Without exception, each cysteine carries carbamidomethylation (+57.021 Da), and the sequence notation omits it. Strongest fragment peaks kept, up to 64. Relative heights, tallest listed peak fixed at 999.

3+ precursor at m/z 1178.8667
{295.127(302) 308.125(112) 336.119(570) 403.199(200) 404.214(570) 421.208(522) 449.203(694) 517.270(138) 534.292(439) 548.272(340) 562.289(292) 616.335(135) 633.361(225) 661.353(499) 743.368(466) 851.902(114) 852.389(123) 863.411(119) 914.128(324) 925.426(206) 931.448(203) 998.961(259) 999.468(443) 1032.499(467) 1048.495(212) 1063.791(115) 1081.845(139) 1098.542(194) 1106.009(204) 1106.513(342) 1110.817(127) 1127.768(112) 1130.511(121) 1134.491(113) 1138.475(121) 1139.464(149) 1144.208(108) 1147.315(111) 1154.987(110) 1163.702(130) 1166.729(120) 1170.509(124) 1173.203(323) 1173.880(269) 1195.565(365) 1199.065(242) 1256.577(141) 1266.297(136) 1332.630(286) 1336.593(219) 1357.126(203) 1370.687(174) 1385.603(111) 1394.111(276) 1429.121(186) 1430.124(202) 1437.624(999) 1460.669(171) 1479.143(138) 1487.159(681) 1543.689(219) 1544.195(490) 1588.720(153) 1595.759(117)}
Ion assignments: 517.270 = y5, 743.368 = y7, 931.448 = y9, 1032.499 = y10, 1195.565 = y11, 1332.630 = y12, 1460.669 = y13, 1588.720 = y14, 851.902 = y15^2, 925.426 = y16^2, 998.961 = y17^2, 1048.495 = y18^2, 1106.009 = y19^2, 1199.065 = y21^2, 1256.577 = y22^2, 1336.593 = y23^2, 1394.111 = y24^2, 1437.624 = y25^2, 1487.159 = y26^2, 1543.689 = y27^2, 449.203 = b4, 562.289 = b5, 661.353 = b6, 863.411 = b8, 1138.475 = b10, 1170.509 = b20^2, 1385.603 = y24-NH3^2, 1429.121 = y25-NH3^2, 421.208 = a4, 534.292 = a5, 633.361 = a6, 1173.203 = prec-NH3^3, 336.119 = internal-N[+0.9840]GY, 999.468 = y17^2+i, 1106.513 = y19^2+i, 1544.195 = y27^2+i
Peptide call: LN[+0.9840]GYIVSDCDSVDVFFNQQHYTSTPEEAAAR
Estimated confidence: 0.95
Close rivals: n/a
Theoretical neutral mass: 3533.5681 Da | Precursor error: +2.9 ppm | Cleavages seen: 20 of 30 | Organism: Arabidopsis thaliana | Precursor neutral mass: 3533.578 Da | Order not fixed by the main ion series: L1-Y4, S11-V12, S23-T24, P25-E26, E27-R31

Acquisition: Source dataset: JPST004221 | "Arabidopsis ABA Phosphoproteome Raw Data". This sample is of Arabidopsis thaliana origin. Sample conditions: strain: Col-0; genotype: wild type; material: shoot; treatment: abscisic acid (ABA); dose: 50 µM; time: 90 min; extract: phosphopeptide enrichment (HAMMOC). The sample was digested using trypsin. The spectra come from Q Exactive, and fragmentation was by HCD.